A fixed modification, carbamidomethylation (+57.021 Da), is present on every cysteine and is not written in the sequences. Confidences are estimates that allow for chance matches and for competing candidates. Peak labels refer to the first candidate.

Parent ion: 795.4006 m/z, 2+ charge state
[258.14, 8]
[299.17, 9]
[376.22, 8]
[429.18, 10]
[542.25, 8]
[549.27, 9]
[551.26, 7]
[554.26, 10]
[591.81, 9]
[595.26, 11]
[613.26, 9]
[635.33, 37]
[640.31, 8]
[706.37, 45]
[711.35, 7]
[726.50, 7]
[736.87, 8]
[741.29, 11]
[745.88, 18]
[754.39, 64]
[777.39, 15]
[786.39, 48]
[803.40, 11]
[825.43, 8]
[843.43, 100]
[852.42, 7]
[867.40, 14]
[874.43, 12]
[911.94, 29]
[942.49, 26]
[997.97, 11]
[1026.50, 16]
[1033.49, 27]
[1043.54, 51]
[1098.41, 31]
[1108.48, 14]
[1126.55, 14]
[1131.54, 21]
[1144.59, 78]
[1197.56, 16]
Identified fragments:
376.22 y3 +TQK
635.33 y6 +STA
706.37 y7 +A
843.43 y8 +H
1043.54 y10 +TV
1144.59 y11 +T
299.17 b3 +QGL
258.14 y2-NH3
825.43 y8-H2O
429.18 b4-NH3
867.40 b8-NH3
1197.56 b12-NH3
Sequence: QGLM[+15.9949]TTVHASTATQK
Certainty: high
Alternatives: none
Modified residues: oxidation on M4
Formula: C65H112N20O24S
Theoretical neutral mass: 1588.7879 Da
Precursor error: -0.8 ppm
Explained intensity: 45%
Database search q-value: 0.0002
Measured neutral mass: 1588.787 Da
Order not fixed by the main ion series: Q1-L3, T6-V7, S10-A12, T13-K15

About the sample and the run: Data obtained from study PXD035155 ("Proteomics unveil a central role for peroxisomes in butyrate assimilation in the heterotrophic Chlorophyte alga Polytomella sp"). This one is from Polytomella sp. SAG 198.80. Sample details: strain: SAG 198.80; material: cells; medium: HBP medium with butyrate (1 gC/L); time: exponential growth phase. Cleavage enzyme: trypsin. Instrument used: Q Exactive HF.